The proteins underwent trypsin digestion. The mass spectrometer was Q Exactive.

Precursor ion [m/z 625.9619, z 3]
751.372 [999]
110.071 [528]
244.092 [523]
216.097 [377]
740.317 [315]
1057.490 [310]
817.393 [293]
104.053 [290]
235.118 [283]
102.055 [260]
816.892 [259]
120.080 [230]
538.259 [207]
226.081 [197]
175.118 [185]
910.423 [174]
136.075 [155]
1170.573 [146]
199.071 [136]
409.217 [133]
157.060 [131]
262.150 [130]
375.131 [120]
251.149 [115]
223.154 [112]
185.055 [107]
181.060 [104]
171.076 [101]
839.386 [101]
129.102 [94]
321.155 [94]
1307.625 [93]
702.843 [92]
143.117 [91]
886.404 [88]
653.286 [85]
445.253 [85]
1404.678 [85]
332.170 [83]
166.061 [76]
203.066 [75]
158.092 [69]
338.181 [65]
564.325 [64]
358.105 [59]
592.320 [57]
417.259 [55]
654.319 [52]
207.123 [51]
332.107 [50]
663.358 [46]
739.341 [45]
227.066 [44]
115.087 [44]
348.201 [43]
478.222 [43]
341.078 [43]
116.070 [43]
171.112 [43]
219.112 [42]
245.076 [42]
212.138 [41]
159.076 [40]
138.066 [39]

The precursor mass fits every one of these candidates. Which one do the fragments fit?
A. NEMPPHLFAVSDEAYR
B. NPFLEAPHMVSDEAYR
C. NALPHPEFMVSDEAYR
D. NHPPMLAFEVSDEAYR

Choice A, NEMPPHLFAVSDEAYR.

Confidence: 0.99
Peak labels:
102.055	imm E
104.053	imm M
110.071	imm H
120.080	imm F
136.075	imm Y
143.117	internal AV-CO
158.092	y1-NH3
171.112	internal AV
175.118	y1
185.055	internal SD-H2O
203.066	internal SD
207.123	internal PH-CO
216.097	a2
219.112	internal FA
223.154	internal HL-CO
226.081	b2-H2O
227.066	b2-NH3
235.118	internal PH
244.092	b2
245.076	internal DE
251.149	internal HL
321.155	y2-NH3
332.107	internal SDE
332.170	internal PPH
338.181	y2
348.201	internal PHL
358.105	b3-NH3
375.131	b3
409.217	y3
445.253	internal PPHL
538.259	y4
592.320	internal PPHLF
653.286	y5
654.319	y11^2
663.358	internal PPHLFA
702.843	y12^2
740.317	y6
751.372	y13^2
816.892	y14^2
817.393	y14^2+i
839.386	y7
910.423	y8
1057.490	y9
1170.573	y10
1307.625	y11
1404.678	y12